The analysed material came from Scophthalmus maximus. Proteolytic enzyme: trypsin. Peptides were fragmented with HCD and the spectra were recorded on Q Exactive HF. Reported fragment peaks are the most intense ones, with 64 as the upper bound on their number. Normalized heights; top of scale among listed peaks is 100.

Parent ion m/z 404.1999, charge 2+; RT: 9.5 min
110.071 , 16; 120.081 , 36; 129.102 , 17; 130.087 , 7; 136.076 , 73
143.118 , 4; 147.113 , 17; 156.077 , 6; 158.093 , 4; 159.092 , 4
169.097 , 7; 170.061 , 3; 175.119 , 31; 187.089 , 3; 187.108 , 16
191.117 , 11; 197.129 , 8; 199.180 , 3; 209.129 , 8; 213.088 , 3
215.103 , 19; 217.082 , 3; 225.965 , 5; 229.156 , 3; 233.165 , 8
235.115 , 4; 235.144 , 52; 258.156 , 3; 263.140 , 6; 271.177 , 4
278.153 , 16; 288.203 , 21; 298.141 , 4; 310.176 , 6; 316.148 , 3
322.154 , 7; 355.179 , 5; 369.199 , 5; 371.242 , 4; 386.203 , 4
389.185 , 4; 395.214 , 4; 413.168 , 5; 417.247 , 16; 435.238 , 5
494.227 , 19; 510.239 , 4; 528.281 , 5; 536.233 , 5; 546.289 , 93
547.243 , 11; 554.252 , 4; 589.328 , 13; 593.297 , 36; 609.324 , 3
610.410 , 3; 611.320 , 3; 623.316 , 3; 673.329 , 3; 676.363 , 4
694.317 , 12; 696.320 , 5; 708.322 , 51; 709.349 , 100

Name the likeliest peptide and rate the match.
VDVSEMK (secure)

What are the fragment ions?
- 129.102: y1-H2O+
- 130.087: y1-NH3+
- 147.113: y1+
- 187.108: a2+
- 215.103: b2+
- 278.153: y2+
- 298.141: int. VSE-H2O
- 316.148: int. VSE
- 389.185: y3-H2O+
- 494.227: y4+
- 593.297: y5+
- 708.322: y6+

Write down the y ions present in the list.
y1, y2, y4, y5 and y6.